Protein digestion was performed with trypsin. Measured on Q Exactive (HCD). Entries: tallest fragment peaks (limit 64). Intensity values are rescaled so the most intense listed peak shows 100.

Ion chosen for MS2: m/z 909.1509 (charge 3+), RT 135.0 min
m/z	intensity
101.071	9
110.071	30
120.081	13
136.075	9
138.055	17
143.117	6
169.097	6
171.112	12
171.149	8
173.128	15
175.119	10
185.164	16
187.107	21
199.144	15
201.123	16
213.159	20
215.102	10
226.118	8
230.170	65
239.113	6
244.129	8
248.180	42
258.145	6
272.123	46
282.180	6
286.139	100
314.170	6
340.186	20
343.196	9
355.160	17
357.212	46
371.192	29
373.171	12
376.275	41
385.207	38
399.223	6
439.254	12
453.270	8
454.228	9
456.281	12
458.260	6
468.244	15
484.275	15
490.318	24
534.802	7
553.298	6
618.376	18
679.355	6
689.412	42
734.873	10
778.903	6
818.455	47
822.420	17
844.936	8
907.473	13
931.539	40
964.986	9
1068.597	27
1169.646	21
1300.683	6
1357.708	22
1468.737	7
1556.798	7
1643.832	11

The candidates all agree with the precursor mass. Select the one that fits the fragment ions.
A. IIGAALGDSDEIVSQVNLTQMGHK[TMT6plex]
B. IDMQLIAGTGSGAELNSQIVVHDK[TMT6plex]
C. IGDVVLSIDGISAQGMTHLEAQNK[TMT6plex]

Select C (IGDVVLSIDGISAQGMTHLEAQNK[TMT6plex]). Tally of matched b and y ions: 1 for A, 1 for B and 22 for C.

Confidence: confident
Peak identities: 101.071 = immonium Q, 110.071 = immonium H, 143.117 = a2, 171.112 = b2, 171.149 = internal VV-CO, 173.128 = internal LS-CO, 185.164 = internal VL-CO, 187.107 = internal DV-CO, 199.144 = internal VV, 201.123 = internal LS, 213.159 = internal VL, 215.102 = internal DV, 230.170 = tag ion, 239.113 = internal TH, 258.145 = a3, 272.123 = internal GDV, 286.139 = b3, 314.170 = internal DVV, 357.212 = a4, 371.192 = internal GDVV, 373.171 = internal SIDG, 376.275 = y1, 385.207 = b4, 399.223 = internal IDGI, 456.281 = a5, 484.275 = b5, 490.318 = y2, 534.802 = y7 2+, 618.376 = y3, 679.355 = y10 2+, 689.412 = y4, 734.873 = y11-NH3 2+, 778.903 = y12 2+, 818.455 = y5, 822.420 = y13 2+, 907.473 = y15 2+, 931.539 = y6, 964.986 = y16 2+, 1068.597 = y7, 1169.646 = b12, 1300.683 = y9, 1357.708 = y10, 1468.737 = y11-NH3, 1556.798 = b16, 1643.832 = y13